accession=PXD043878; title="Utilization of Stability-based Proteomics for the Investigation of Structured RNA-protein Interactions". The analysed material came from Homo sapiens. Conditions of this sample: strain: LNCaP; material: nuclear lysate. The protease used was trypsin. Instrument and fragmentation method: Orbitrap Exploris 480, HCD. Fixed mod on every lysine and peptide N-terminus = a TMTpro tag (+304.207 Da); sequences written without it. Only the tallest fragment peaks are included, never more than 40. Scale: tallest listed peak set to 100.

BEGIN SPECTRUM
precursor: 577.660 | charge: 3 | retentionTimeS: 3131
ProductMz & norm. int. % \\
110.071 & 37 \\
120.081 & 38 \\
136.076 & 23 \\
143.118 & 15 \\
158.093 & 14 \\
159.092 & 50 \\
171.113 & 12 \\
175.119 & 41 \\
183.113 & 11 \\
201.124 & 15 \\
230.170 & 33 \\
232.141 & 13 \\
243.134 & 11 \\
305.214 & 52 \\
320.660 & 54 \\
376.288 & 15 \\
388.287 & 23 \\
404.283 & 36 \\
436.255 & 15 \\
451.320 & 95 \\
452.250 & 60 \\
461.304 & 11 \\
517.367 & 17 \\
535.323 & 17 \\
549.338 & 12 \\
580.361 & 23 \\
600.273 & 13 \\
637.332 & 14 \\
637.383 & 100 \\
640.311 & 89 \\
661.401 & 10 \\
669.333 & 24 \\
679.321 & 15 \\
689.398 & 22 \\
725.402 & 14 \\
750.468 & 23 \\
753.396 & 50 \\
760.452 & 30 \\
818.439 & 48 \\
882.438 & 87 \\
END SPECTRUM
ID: M[+15.9949]MGLEVLGEK (75%); MM[+15.9949]GLEVLGEK (25%)
Protein match: RNA cytosine C(5)-methyltransferase NSUN2 (NSUN2, Q08J23)
Species: Homo sapiens
Neutral mass: 1729.958 Da
Labelled peaks, assuming the first: 143.118 is GL-CO internal; 171.113 is GL internal; 243.134 is LE internal; 305.214 is tag ion; 451.320 is y1; 452.250 is b1; 580.361 is y2; 637.383 is y3; 640.311 is b3; 689.398 is b4-CH4SO; 725.402 is a4; 750.468 is y4; 753.396 is b4; 818.439 is b5-CH4SO; 882.438 is b5